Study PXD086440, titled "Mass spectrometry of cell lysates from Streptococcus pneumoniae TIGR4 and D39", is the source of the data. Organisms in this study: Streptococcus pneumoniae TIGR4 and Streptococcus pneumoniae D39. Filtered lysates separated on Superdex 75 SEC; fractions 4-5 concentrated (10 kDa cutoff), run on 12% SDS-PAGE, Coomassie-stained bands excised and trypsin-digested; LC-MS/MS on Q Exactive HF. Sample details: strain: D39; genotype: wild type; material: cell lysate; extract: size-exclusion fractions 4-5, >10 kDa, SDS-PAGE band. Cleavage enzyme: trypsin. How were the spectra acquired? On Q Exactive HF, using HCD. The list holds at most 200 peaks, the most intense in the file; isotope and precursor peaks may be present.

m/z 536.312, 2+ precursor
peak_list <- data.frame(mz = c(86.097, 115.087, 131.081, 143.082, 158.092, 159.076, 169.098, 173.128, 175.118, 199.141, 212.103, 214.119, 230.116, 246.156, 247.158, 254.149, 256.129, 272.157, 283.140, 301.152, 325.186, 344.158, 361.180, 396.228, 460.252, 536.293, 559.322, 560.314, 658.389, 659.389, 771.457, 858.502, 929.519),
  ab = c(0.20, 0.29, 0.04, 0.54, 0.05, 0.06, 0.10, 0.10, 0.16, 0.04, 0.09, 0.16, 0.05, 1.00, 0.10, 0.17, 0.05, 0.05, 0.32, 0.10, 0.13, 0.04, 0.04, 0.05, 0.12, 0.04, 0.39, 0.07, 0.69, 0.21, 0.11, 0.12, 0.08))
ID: AAASIVVVDAR
How sure: near certain, 99%
Modifications: none
Elemental formula: C46H82N14O15
Theoretical neutral mass: 1070.6084 Da
Intensity explained: 84%
Backbone bonds with an ion: 9 of 10
Observed mass: 1070.609 Da
Residues the ladder does not order: none
Assigned peaks: [(86.097, "imm L/I"), (115.087, "a2"), (131.081, "internal AS-CO"), (143.082, "b2"), (158.092, "y1-NH3"), (159.076, "internal AS"), (175.118, "y1"), (212.103, "internal AAS-H2O"), (214.119, "b3"), (230.116, "internal AAS"), (246.156, "y2"), (247.158, "y2 iso1"), (283.140, "b4-H2O"), (301.152, "b4"), (344.158, "y3-NH3"), (361.180, "y3"), (396.228, "b5-H2O"), (460.252, "y4"), (559.322, "y5"), (658.389, "y6"), (659.389, "y6 iso1"), (858.502, "y8")]